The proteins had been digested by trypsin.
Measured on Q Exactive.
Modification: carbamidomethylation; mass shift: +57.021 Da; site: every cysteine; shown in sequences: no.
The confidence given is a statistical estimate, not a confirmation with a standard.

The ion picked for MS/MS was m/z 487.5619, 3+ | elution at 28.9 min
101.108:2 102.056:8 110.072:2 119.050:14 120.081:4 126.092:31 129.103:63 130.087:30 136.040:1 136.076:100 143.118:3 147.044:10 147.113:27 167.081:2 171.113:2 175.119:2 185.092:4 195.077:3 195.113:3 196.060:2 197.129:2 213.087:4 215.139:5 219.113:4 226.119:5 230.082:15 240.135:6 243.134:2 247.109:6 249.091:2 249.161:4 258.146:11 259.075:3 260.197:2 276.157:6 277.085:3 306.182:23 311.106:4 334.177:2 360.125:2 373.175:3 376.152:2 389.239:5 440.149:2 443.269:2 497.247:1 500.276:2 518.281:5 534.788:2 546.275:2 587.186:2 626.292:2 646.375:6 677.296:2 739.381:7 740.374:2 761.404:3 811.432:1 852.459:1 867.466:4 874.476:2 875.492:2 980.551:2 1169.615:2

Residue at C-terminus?
It is lysine (K).

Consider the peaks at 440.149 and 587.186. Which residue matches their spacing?
The interval measures 147.037 and matches methionine (M) with oxidation, residue mass 147.035.

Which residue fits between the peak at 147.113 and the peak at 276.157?
The two peaks differ by 129.044; this matches glutamate (E), residue mass 129.043.

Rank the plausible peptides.
YM[Oxidation]EM[Oxidation]IDKEIEK
ID confidence: 99%

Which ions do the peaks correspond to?
136.08 -> imm(Y), 129.10 -> y1-H2O, 130.09 -> y1-NH3, 147.11 -> y1, 258.15 -> y2-H2O, 102.06 -> imm(E), 646.38 -> y5, 247.11 -> b2-CH4SO, 276.16 -> y2, 215.14 -> int(EI-CO), 389.24 -> y3, 518.28 -> y4, 311.11 -> b2, 277.09 -> int(M[Oxidation]E), 373.18 -> int(DKE), 761.40 -> y6, 259.08 -> int(M[Oxidation]E-H2O), 376.15 -> b3-CH4SO, 440.15 -> b3, 249.09 -> int(M[Oxidation]E-CO), 243.13 -> int(EI), 587.19 -> b4, 874.48 -> y7, 101.11 -> imm(K), 500.28 -> y4-H2O

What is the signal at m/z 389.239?
m/z 389.239 is due to y3, that is, the last 3 residues (IEK), charge 1+.

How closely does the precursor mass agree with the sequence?
m/z calculated: 487.5598. Resulting error: +4.4 ppm.